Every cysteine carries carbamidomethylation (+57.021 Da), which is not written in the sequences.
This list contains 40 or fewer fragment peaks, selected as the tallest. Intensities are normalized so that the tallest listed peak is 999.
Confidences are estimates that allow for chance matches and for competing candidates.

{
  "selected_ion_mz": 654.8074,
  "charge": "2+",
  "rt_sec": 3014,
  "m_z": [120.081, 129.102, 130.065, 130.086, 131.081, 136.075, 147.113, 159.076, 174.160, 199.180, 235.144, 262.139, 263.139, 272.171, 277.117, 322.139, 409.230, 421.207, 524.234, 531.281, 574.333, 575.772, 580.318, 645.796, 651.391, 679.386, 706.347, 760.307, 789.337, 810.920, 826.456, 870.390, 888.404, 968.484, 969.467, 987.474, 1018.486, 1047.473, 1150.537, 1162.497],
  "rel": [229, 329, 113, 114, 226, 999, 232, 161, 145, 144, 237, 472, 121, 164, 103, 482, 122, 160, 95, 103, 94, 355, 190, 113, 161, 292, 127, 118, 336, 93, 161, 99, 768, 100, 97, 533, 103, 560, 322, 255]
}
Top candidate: SAYVVYNLDDK plus a sodium ion in place of a proton (+21.982 Da), site not determined (fairly confident)
Source protein: Secreted aspartic protease 5 (SAP5, P43094); Protein positions: 389-399
Fragment matches:
147.113: y1
262.139: y2
789.337: y6
888.404: y7
987.474: y8
1150.537: y9
575.772: y9(2+)
159.076: b2
322.139: b3
421.207: b4
1047.473: b9
1162.497: b10
129.102: y1-H2O
130.086: y1-NH3
870.390: y7-H2O
969.467: y8-H2O
131.081: a2
645.796: parent-H2O(2+)
235.144: int. YV-CO
263.139: int. YV
136.075: imm Y

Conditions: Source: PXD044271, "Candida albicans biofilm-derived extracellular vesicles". In terms of species, the sample is from Candida albicans. Protein cleavage by trypsin. Data were collected on Q Exactive HF.